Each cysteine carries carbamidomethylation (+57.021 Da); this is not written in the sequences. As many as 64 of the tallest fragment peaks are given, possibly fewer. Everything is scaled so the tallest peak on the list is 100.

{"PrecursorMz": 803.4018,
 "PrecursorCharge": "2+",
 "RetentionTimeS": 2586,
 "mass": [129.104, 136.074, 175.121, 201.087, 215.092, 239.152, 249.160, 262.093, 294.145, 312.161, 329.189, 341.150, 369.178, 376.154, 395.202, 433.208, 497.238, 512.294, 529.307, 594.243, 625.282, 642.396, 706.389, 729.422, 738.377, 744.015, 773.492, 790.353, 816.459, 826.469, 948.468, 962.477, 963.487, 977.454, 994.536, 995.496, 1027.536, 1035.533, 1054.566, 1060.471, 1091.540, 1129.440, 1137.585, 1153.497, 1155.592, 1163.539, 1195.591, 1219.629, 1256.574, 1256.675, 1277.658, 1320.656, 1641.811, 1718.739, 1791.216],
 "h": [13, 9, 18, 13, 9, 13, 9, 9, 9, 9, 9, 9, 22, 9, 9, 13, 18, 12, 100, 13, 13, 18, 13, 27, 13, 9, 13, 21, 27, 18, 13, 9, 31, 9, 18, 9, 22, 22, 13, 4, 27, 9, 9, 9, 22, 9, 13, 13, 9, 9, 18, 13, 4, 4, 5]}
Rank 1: [Acetyl]-TAATQQM[Oxidation]SSLPSGLR - 99%
PTMs: acetylation on the N-terminus and oxidation on M7
Calculated mass: 1604.7828 Da
Intensity explained: 43%
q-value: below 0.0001
Measured neutral mass: 1604.789 Da
Peaks accounted for:
m/z 529.307: y5
m/z 963.487: y9
m/z 816.459: y8
m/z 729.422: y7
m/z 1091.540: y10
m/z 369.178: b4-18
m/z 790.353: b7
m/z 175.121: y1
m/z 497.238: b5-18
m/z 642.396: y6
m/z 625.282: b6-18
m/z 1219.629: y11
m/z 1320.656: y12
m/z 1060.471: b10-17

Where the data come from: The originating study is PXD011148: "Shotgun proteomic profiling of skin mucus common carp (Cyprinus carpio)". Organism of origin: Cyprinus carpio. Recorded for this sample: material: skin mucus; treatment: Ichthyophthirius multifiliis exposure by cohabitation; time: 9 days post-exposure; group: exposed 9 days. Protein digestion was performed with trypsin. Instrument = TripleTOF 5600.